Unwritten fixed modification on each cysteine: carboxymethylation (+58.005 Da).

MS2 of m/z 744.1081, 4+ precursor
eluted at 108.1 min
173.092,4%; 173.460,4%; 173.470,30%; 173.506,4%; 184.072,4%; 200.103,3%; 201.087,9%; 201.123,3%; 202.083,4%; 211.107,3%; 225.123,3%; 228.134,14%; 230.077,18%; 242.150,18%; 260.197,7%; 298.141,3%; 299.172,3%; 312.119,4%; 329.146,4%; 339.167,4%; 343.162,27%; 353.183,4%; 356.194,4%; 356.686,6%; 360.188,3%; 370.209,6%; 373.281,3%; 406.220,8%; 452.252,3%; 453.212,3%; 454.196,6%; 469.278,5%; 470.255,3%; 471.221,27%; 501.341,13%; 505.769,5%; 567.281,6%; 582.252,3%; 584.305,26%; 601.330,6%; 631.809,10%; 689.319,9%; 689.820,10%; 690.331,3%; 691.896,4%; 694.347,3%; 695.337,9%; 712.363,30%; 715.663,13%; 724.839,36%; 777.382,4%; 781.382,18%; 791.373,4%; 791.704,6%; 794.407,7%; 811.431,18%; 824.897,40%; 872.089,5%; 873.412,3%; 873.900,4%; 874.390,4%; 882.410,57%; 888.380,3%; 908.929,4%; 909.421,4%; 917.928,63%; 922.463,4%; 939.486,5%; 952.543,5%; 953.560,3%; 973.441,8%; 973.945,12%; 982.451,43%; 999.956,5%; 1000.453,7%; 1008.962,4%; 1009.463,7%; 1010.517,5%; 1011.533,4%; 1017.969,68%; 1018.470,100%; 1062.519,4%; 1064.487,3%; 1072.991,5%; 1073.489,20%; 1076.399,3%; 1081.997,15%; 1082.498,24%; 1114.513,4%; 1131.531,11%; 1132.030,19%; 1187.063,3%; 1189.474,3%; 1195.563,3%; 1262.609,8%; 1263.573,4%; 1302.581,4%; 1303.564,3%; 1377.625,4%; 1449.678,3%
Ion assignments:
260.197	y_2 +IK
373.281	y_3 +L
501.341	y_4 +Q
777.382	y_6 +CD
1062.519	y_8 +ER
1262.609	y_10 +AE
631.809	y_10^2
1377.625	y_11 +D
689.319	y_11^2
724.839	y_12^2 +A
781.382	y_13^2 +L
824.897	y_14^2 +S
882.410	y_15^2 +D
917.928	y_16^2 +A
982.451	y_17^2 +E
1017.969	y_18^2 +A
1081.997	y_19^2 +Q
1131.531	y_20^2 +V
1195.563	y_21^2 +Q
230.077	b_2 +ND
343.162	b_3 +L
471.221	b_4 +Q
584.305	b_5 +L
712.363	b_6 +Q
811.431	b_7 +V
939.486	b_8 +Q
873.412	y_15-18^2
873.900	y_15-17^2
908.929	y_16-18^2
909.421	y_16-17^2
973.441	y_17-18^2
973.945	y_17-17^2
1008.962	y_18-18^2
1009.463	y_18-17^2
1072.991	y_19-18^2
1073.489	y_19-17^2
453.212	b_4-18
454.196	b_4-17
567.281	b_5-17
694.347	b_6-18
695.337	b_6-17
794.407	b_7-17
922.463	b_8-17
202.083	a_2
173.092	internal AE-28
200.103	internal QA
201.087	internal AE
201.123	internal SL
228.134	internal QV
242.150	internal LQ
299.172	internal VQA
329.146	internal QAE
356.194	internal QVQ
370.209	internal QLQ
469.278	internal QLQV
689.820	y_11^2 M+1
1018.470	y_18^2 M+1
1082.498	y_19^2 M+1
1132.030	y_20^2 M+1
Best match: NDLQLQVQAEADSLADAEERCDQLIK - near certain, 99%
Molecular formula: C122H201N35O49S; Monoisotopic mass: 2972.4033 Da; Precursor mass error: -0.0 ppm; Measured neutral mass: 2972.403 Da; Order not fixed by the main ion series: N1-D2, A17-E18, E19-R20, C21-D22, I25-K26

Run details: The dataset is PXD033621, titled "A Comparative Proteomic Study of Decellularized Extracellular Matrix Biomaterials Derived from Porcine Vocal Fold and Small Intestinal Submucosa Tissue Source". The biological source of the sample is Sus scrofa. Recorded for this sample: material: vocal fold; treatment: native (not decellularized). Protein cleavage by trypsin. Acquired on Orbitrap Fusion.